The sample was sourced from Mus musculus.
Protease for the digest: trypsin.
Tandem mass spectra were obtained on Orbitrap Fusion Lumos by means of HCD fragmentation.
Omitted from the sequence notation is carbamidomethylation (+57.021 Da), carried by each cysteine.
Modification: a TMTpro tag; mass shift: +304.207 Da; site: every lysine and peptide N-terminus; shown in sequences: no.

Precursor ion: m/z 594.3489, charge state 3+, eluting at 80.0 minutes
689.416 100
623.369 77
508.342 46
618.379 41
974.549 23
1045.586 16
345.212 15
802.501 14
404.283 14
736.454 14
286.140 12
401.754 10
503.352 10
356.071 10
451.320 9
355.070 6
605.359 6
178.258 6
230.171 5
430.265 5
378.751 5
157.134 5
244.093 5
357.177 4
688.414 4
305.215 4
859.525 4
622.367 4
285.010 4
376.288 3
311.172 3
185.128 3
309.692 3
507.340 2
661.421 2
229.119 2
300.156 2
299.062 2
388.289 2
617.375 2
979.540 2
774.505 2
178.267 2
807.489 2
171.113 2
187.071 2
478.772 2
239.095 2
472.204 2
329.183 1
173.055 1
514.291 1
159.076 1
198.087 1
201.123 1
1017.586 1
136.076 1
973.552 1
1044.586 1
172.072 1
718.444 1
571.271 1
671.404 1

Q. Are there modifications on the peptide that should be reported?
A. Yes, the peptide carries deamidation on N7.

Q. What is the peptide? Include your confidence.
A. VVDALGN(deam)AIDGK
Chance of being right: 0.99

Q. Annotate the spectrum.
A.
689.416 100 b4
623.369 77 y3
508.342 46 y2
618.379 41 b3
974.549 23 b7
1045.586 16 b8
345.212 15 ?
802.501 14 b5
404.283 14 b1
736.454 14 y4
286.140 12 internal VDA
401.754 10 ?
503.352 10 b2
356.071 10 ?
451.320 9 y1
355.070 6 ?
605.359 6 y3-H2O
178.258 6 ?
230.171 5 ?
430.265 5 ?
378.751 5 ?
157.134 5 internal AL-CO
244.093 5 internal GN(deam)A
357.177 4 internal DALG
688.414 4 ?
305.215 4 cleaved tag
859.525 4 b6
622.367 4 ?
285.010 4 ?
376.288 3 a1
311.172 3 ?
185.128 3 internal AL
309.692 3 ?
507.340 2 ?
661.421 2 a4
229.119 2 internal ID
300.156 2 internal DAL
299.062 2 ?
388.289 2 ?
617.375 2 ?
979.540 2 y7
774.505 2 a5
178.267 2 ?
807.489 2 y5
171.113 2 internal LG
187.071 2 internal DA
478.772 2 ?
239.095 2 ?
472.204 2 ?
329.183 1 ?
173.055 1 internal GN(deam)
514.291 1 ?
159.076 1 internal DA-CO
198.087 1 ?
201.123 1 internal ID-CO
1017.586 1 a8
136.076 1 ?
973.552 1 ?
1044.586 1 ?
172.072 1 ?
718.444 1 y4-H2O
571.271 1 ?
671.404 1 b4-H2O

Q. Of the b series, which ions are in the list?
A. b1, b2, b3, b4, b5, b6, b7 and b8.